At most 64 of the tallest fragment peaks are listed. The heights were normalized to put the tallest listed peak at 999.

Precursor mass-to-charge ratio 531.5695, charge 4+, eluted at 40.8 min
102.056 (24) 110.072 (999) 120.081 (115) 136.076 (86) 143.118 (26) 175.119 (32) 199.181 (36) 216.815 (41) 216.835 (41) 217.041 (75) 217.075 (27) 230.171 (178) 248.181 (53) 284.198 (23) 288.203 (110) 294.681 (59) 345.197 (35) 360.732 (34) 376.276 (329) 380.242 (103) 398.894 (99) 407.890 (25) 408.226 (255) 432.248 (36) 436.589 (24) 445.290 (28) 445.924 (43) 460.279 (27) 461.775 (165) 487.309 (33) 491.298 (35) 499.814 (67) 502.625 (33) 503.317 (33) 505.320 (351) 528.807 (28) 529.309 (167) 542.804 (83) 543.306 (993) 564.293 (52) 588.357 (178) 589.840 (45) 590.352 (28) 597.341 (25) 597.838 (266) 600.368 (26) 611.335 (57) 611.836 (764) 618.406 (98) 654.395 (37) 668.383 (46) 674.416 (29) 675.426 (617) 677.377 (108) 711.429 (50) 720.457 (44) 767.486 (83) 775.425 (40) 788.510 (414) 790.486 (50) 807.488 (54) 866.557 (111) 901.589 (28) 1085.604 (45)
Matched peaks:
mz,ion
376.276,y1 +K[+229.1629]
505.320,y2 +E
618.406,y3 +I
675.426,y4 +G
788.510,y5 +L
901.589,y6 +I
380.242,b3(2+) +[+229.1629]-GK[+229.1629]D
461.775,b4(2+) +Y
1085.604,b5 +Y
543.306,b5(2+)
611.836,b6(2+) +H
408.226,b6(3+)
668.383,b7(2+) +I
445.924,b7(3+)
502.625,b9(3+) +LG
487.309,y2-H2O
284.198,ILG internal
102.056,Imm-E
110.072,Imm-H
136.076,Imm-Y
230.171,whole tag
Suggested sequence: [+229.1629]-GK[+229.1629]DYYHILGIEK[+229.1629] (prob. 99%)
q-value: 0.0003; Protein: DnaJ (Hsp40) homolog, subfamily B, member 4 (Dnajb4, A0A9K3Y755); Residues: 2-13; Organism: Rattus norvegicus

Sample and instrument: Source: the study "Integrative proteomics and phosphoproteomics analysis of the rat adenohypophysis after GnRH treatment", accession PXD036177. Sample: Rattus norvegicus. Proteins were proteolysed with trypsin. Instrument = Q Exactive HF; fragmentation = HCD.